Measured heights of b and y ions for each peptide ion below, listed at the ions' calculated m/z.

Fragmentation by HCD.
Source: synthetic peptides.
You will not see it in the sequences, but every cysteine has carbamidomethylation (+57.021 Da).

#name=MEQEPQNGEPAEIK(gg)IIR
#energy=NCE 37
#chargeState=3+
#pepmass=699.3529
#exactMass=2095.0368
m/z: 175.119; abundance: 15; assignment: y1
m/z: 261.090; abundance: 12; assignment: b2
m/z: 288.203; abundance: 8; assignment: y2
m/z: 389.149; abundance: 13; assignment: b3
m/z: 401.287; abundance: 9; assignment: y3
m/z: 518.192; abundance: 10; assignment: b4
m/z: 527.324; abundance: 12; assignment: y8^2+
m/z: 643.425; abundance: 19; assignment: y4
m/z: 743.303; abundance: 2; assignment: b6
m/z: 756.509; abundance: 23; assignment: y5
m/z: 885.552; abundance: 25; assignment: y6
m/z: 914.367; abundance: 2; assignment: b8
m/z: 956.589; abundance: 25; assignment: y7
m/z: 1053.641; abundance: 100; assignment: y8
m/z: 1182.684; abundance: 3; assignment: y9
m/z: 1239.706; abundance: 11; assignment: y10
m/z: 1353.749; abundance: 11; assignment: y11

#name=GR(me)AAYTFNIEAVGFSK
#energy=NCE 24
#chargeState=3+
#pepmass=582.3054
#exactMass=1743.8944
m/z: 147.113; abundance: 1; assignment: y1
m/z: 234.145; abundance: 8; assignment: y2
m/z: 269.155; abundance: 1; assignment: y5^2+
m/z: 317.669; abundance: 4; assignment: b6^2+
m/z: 369.195; abundance: 2; assignment: y7^2+
m/z: 370.220; abundance: 2; assignment: b4
m/z: 381.213; abundance: 4; assignment: y3
m/z: 391.203; abundance: 7; assignment: b7^2+
m/z: 425.737; abundance: 9; assignment: y8^2+
m/z: 438.235; abundance: 27; assignment: y4
m/z: 448.225; abundance: 24; assignment: b8^2+
m/z: 482.759; abundance: 8; assignment: y9^2+
m/z: 504.767; abundance: 17; assignment: b9^2+
m/z: 533.283; abundance: 11; assignment: b5
m/z: 537.303; abundance: 22; assignment: y5
m/z: 556.293; abundance: 2; assignment: y10^2+
m/z: 569.288; abundance: 7; assignment: b10^2+
m/z: 604.807; abundance: 4; assignment: b11^2+
m/z: 608.340; abundance: 64; assignment: y6
m/z: 634.331; abundance: 39; assignment: b6
m/z: 654.341; abundance: 1; assignment: b12^2+
m/z: 737.383; abundance: 100; assignment: y7
m/z: 781.399; abundance: 30; assignment: b7
m/z: 850.467; abundance: 28; assignment: y8
m/z: 895.442; abundance: 58; assignment: b8
m/z: 964.510; abundance: 24; assignment: y9
m/z: 1008.526; abundance: 5; assignment: b9
m/z: 1111.578; abundance: 2; assignment: y10
m/z: 1208.606; abundance: 1; assignment: b11

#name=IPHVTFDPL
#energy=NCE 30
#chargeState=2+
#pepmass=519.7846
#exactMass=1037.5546
m/z: 211.144; abundance: 2; assignment: b2
m/z: 229.155; abundance: 100; assignment: y2
m/z: 344.182; abundance: 6; assignment: y3
m/z: 348.203; abundance: 8; assignment: b3
m/z: 405.711; abundance: 7; assignment: b7^2+
m/z: 447.271; abundance: 9; assignment: b4
m/z: 454.237; abundance: 3; assignment: b8^2+
m/z: 548.319; abundance: 4; assignment: b5
m/z: 695.388; abundance: 4; assignment: b6
m/z: 810.414; abundance: 55; assignment: b7
m/z: 907.467; abundance: 3; assignment: b8
m/z: 925.478; abundance: 1; assignment: y8

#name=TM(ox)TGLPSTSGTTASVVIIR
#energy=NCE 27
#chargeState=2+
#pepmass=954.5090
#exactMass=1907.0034
m/z: 175.119; abundance: 4; assignment: y1
m/z: 249.090; abundance: 10; assignment: b2
m/z: 288.203; abundance: 2; assignment: y2
m/z: 350.138; abundance: 3; assignment: b3
m/z: 401.287; abundance: 4; assignment: y3
m/z: 407.159; abundance: 16; assignment: b4
m/z: 500.355; abundance: 3; assignment: y4
m/z: 520.244; abundance: 24; assignment: b5
m/z: 686.456; abundance: 2; assignment: y6
m/z: 694.891; abundance: 19; assignment: y14^2+
m/z: 751.433; abundance: 2; assignment: y15^2+
m/z: 757.493; abundance: 2; assignment: y7
m/z: 830.467; abundance: 3; assignment: y17^2+
m/z: 858.541; abundance: 3; assignment: y8
m/z: 959.588; abundance: 2; assignment: y9
m/z: 1016.610; abundance: 7; assignment: y10
m/z: 1103.642; abundance: 8; assignment: y11
m/z: 1204.690; abundance: 7; assignment: y12
m/z: 1291.722; abundance: 4; assignment: y13
m/z: 1388.774; abundance: 100; assignment: y14
m/z: 1501.858; abundance: 2; assignment: y15
m/z: 1558.880; abundance: 3; assignment: y16
m/z: 1659.928; abundance: 3; assignment: y17

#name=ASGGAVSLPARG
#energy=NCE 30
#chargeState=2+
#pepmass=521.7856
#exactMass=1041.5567
m/z: 159.076; abundance: 9; assignment: b2
m/z: 232.140; abundance: 1; assignment: y2
m/z: 273.119; abundance: 17; assignment: b4
m/z: 344.156; abundance: 21; assignment: b5
m/z: 350.211; abundance: 2; assignment: y7^2+
m/z: 400.230; abundance: 45; assignment: y4
m/z: 443.225; abundance: 7; assignment: b6
m/z: 513.314; abundance: 19; assignment: y5
m/z: 530.257; abundance: 1; assignment: b7
m/z: 600.346; abundance: 100; assignment: y6
m/z: 699.415; abundance: 50; assignment: y7
m/z: 770.452; abundance: 10; assignment: y8
m/z: 827.473; abundance: 8; assignment: y9
m/z: 884.495; abundance: 19; assignment: y10
m/z: 971.527; abundance: 1; assignment: y11

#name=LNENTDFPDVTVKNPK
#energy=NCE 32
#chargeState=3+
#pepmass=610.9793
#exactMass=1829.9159
m/z: 147.113; abundance: 6; assignment: y1
m/z: 228.134; abundance: 50; assignment: b2
m/z: 244.166; abundance: 27; assignment: y2
m/z: 293.190; abundance: 1; assignment: y5^2+
m/z: 343.713; abundance: 9; assignment: y6^2+
m/z: 357.177; abundance: 12; assignment: b3
m/z: 358.208; abundance: 20; assignment: y3
m/z: 393.248; abundance: 17; assignment: y7^2+
m/z: 450.761; abundance: 4; assignment: y8^2+
m/z: 471.220; abundance: 3; assignment: b4
m/z: 486.303; abundance: 23; assignment: y4
m/z: 499.287; abundance: 86; assignment: y9^2+
m/z: 572.822; abundance: 52; assignment: y10^2+
m/z: 585.372; abundance: 20; assignment: y5
m/z: 630.335; abundance: 16; assignment: y11^2+
m/z: 680.859; abundance: 24; assignment: y12^2+
m/z: 686.420; abundance: 43; assignment: y6
m/z: 687.294; abundance: 4; assignment: b6
m/z: 737.880; abundance: 23; assignment: y13^2+
m/z: 785.488; abundance: 17; assignment: y7
m/z: 794.386; abundance: 5; assignment: b14^2+
m/z: 802.402; abundance: 20; assignment: y14^2+
m/z: 834.363; abundance: 3; assignment: b7
m/z: 842.912; abundance: 6; assignment: b15^2+
m/z: 859.423; abundance: 17; assignment: y15^2+
m/z: 900.515; abundance: 16; assignment: y8
m/z: 997.568; abundance: 100; assignment: y9
m/z: 1046.443; abundance: 1; assignment: b9
m/z: 1144.636; abundance: 16; assignment: y10
m/z: 1259.663; abundance: 9; assignment: y11
m/z: 1360.711; abundance: 4; assignment: y12

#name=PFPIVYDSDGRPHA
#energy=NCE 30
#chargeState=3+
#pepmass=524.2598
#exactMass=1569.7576
m/z: 227.114; abundance: 2; assignment: y2
m/z: 245.128; abundance: 48; assignment: b2
m/z: 269.148; abundance: 12; assignment: y5^2+
m/z: 324.167; abundance: 5; assignment: y3
m/z: 342.181; abundance: 3; assignment: b3
m/z: 370.178; abundance: 10; assignment: y7^2+
m/z: 427.691; abundance: 4; assignment: y8^2+
m/z: 455.265; abundance: 8; assignment: b4
m/z: 509.223; abundance: 18; assignment: y9^2+
m/z: 537.289; abundance: 18; assignment: y5
m/z: 554.334; abundance: 7; assignment: b5
m/z: 558.757; abundance: 43; assignment: y10^2+
m/z: 615.299; abundance: 23; assignment: y11^2+
m/z: 652.316; abundance: 12; assignment: y6
m/z: 663.826; abundance: 100; assignment: y12^2+
m/z: 717.397; abundance: 3; assignment: b6
m/z: 737.360; abundance: 8; assignment: y13^2+
m/z: 739.348; abundance: 24; assignment: y7
m/z: 854.375; abundance: 38; assignment: y8
m/z: 1017.438; abundance: 49; assignment: y9
m/z: 1116.507; abundance: 37; assignment: y10
m/z: 1229.591; abundance: 4; assignment: y11

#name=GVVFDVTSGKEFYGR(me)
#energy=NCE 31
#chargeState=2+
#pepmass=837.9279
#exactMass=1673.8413
m/z: 157.097; abundance: 20; assignment: b2
m/z: 189.135; abundance: 5; assignment: y1
m/z: 246.156; abundance: 6; assignment: y2
m/z: 256.166; abundance: 52; assignment: b3
m/z: 403.234; abundance: 5; assignment: b4
m/z: 409.219; abundance: 6; assignment: y3
m/z: 479.243; abundance: 4; assignment: y8^2+
m/z: 518.261; abundance: 22; assignment: b5
m/z: 529.767; abundance: 11; assignment: y9^2+
m/z: 556.288; abundance: 13; assignment: y4
m/z: 579.301; abundance: 22; assignment: y10^2+
m/z: 617.329; abundance: 8; assignment: b6
m/z: 636.815; abundance: 20; assignment: y11^2+
m/z: 685.330; abundance: 20; assignment: y5
m/z: 710.349; abundance: 67; assignment: y12^2+
m/z: 718.377; abundance: 3; assignment: b7
m/z: 759.883; abundance: 42; assignment: y13^2+
m/z: 805.409; abundance: 2; assignment: b8
m/z: 809.417; abundance: 2; assignment: y14^2+
m/z: 813.425; abundance: 10; assignment: y6
m/z: 870.447; abundance: 39; assignment: y7
m/z: 957.479; abundance: 53; assignment: y8
m/z: 1058.526; abundance: 100; assignment: y9
m/z: 1119.568; abundance: 3; assignment: b11
m/z: 1157.595; abundance: 35; assignment: y10
m/z: 1266.636; abundance: 1; assignment: b12
m/z: 1272.622; abundance: 45; assignment: y11
m/z: 1419.690; abundance: 35; assignment: y12
m/z: 1518.759; abundance: 4; assignment: y13

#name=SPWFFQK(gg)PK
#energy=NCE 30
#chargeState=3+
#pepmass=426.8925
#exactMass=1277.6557
m/z: 147.113; abundance: 31; assignment: y1
m/z: 185.092; abundance: 17; assignment: b2
m/z: 244.166; abundance: 100; assignment: y2
m/z: 371.171; abundance: 37; assignment: b3
m/z: 486.303; abundance: 37; assignment: y3
m/z: 518.240; abundance: 31; assignment: b4
m/z: 596.319; abundance: 10; assignment: y8^2+
m/z: 614.362; abundance: 8; assignment: y4
m/z: 665.308; abundance: 12; assignment: b5
m/z: 761.430; abundance: 7; assignment: y5
m/z: 793.367; abundance: 7; assignment: b6
m/z: 908.499; abundance: 6; assignment: y6

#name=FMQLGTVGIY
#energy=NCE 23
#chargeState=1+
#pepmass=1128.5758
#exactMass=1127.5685
m/z: 352.187; abundance: 1; assignment: y3
m/z: 407.175; abundance: 14; assignment: b3
m/z: 451.255; abundance: 3; assignment: y4
m/z: 520.259; abundance: 13; assignment: b4
m/z: 552.303; abundance: 5; assignment: y5
m/z: 577.280; abundance: 13; assignment: b5
m/z: 609.324; abundance: 16; assignment: y6
m/z: 678.328; abundance: 36; assignment: b6
m/z: 722.408; abundance: 22; assignment: y7
m/z: 777.396; abundance: 84; assignment: b7
m/z: 834.418; abundance: 47; assignment: b8
m/z: 850.467; abundance: 16; assignment: y8
m/z: 947.502; abundance: 100; assignment: b9

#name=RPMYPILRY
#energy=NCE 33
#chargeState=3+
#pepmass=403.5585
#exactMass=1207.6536
m/z: 182.081; abundance: 4; assignment: y1
m/z: 193.104; abundance: 4; assignment: b3^2+
m/z: 254.161; abundance: 25; assignment: b2
m/z: 331.205; abundance: 16; assignment: y5^2+
m/z: 338.182; abundance: 9; assignment: y2
m/z: 385.202; abundance: 100; assignment: b3
m/z: 451.266; abundance: 76; assignment: y3
m/z: 548.265; abundance: 78; assignment: b4
m/z: 564.350; abundance: 58; assignment: y4
m/z: 661.403; abundance: 77; assignment: y5
m/z: 824.466; abundance: 2; assignment: y6

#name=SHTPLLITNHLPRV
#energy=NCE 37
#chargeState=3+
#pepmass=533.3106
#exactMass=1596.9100
m/z: 225.098; abundance: 100; assignment: b2
m/z: 311.195; abundance: 8; assignment: y5^2+
m/z: 326.146; abundance: 33; assignment: b3
m/z: 371.240; abundance: 36; assignment: y3
m/z: 418.741; abundance: 5; assignment: y7^2+
m/z: 475.283; abundance: 7; assignment: y8^2+
m/z: 484.324; abundance: 19; assignment: y4
m/z: 531.825; abundance: 6; assignment: y9^2+
m/z: 536.283; abundance: 9; assignment: b5
m/z: 588.367; abundance: 3; assignment: y10^2+
m/z: 636.893; abundance: 8; assignment: y11^2+
m/z: 649.367; abundance: 8; assignment: b6
m/z: 735.426; abundance: 17; assignment: y6
m/z: 949.558; abundance: 20; assignment: y8
m/z: 1062.642; abundance: 17; assignment: y9
m/z: 1175.726; abundance: 5; assignment: y10

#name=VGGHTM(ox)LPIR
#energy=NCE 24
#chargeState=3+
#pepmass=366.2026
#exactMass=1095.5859
m/z: 157.097; abundance: 2; assignment: b2
m/z: 175.119; abundance: 8; assignment: y1
m/z: 193.132; abundance: 4; assignment: y3^2+
m/z: 288.203; abundance: 3; assignment: y2
m/z: 300.134; abundance: 3; assignment: b6^2+
m/z: 385.256; abundance: 29; assignment: y3
m/z: 442.245; abundance: 18; assignment: y7^2+
m/z: 461.744; abundance: 5; assignment: b9^2+
m/z: 470.755; abundance: 6; assignment: y8^2+
m/z: 498.340; abundance: 11; assignment: y4
m/z: 499.266; abundance: 100; assignment: y9^2+
m/z: 599.261; abundance: 4; assignment: b6
m/z: 645.375; abundance: 8; assignment: y5
m/z: 746.423; abundance: 18; assignment: y6

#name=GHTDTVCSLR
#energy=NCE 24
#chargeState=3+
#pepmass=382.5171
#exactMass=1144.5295
m/z: 175.119; abundance: 9; assignment: y1
m/z: 195.088; abundance: 9; assignment: b2
m/z: 268.136; abundance: 12; assignment: y4^2+
m/z: 288.203; abundance: 5; assignment: y2
m/z: 296.135; abundance: 4; assignment: b3
m/z: 375.235; abundance: 28; assignment: y3
m/z: 411.162; abundance: 8; assignment: b4
m/z: 512.210; abundance: 42; assignment: b5
m/z: 535.266; abundance: 100; assignment: y4
m/z: 611.278; abundance: 7; assignment: b6
m/z: 634.334; abundance: 1; assignment: y5